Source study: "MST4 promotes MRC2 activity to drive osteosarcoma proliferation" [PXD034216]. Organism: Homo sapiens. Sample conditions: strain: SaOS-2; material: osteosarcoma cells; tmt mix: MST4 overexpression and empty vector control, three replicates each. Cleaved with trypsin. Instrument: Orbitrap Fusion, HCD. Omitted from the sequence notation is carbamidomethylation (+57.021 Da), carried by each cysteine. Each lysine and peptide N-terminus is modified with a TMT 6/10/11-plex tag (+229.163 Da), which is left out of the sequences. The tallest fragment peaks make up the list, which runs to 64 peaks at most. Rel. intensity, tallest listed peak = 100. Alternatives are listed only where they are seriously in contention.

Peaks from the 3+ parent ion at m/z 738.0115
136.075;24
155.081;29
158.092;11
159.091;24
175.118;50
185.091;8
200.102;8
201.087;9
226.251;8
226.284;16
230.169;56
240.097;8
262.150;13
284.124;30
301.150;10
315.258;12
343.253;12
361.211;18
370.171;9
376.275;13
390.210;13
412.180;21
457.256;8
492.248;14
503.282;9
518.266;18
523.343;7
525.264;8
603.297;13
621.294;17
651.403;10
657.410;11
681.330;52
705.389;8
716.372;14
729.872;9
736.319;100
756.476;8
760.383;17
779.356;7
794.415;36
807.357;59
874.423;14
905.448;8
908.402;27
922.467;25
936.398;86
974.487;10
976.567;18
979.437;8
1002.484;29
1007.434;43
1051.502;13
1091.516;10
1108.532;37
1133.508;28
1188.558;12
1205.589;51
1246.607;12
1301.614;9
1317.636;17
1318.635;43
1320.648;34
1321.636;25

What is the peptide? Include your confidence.
MMEDAEAPGEQLYQQSR (99%)

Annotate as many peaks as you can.
175.118 y(1); 262.150 y(2); 390.210 y(3); 518.266 y(4); 681.330 y(5); 794.415 y(6); 922.467 y(7); 1051.502 y(8); 1108.532 y(9); 1205.589 y(10); 603.297 y(10) 2+; 361.211 b(1); 492.248 b(2); 621.294 b(3); 736.319 b(4); 807.357 b(5); 936.398 b(6); 1007.434 b(7); 158.092 y(1)-NH3; 905.448 y(7)-NH3; 1091.516 y(9)-NH3; 1188.558 y(10)-NH3; 779.356 a(5); 908.402 a(6); 979.437 a(7); 155.081 int PG; 201.087 int AE; 284.124 int PGE; 412.180 int PGEQ; 525.264 int PGEQL; 136.075 imm. Y; 230.169 whole tag

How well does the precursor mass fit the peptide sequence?
The theoretical m/z is 738.0119, which gives an error of -0.6 ppm.

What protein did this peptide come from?
UPF0449 protein C19orf25 (C19orf25, Q9UFG5), residues 51 to 67.

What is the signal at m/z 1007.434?
You are looking at b(7) at m/z 1007.434, which corresponds to the first 7 residues (MMEDAEA), charge 1+.

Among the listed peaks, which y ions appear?
y1, y2, y3, y4, y5, y6, y7, y8, y9 and y10.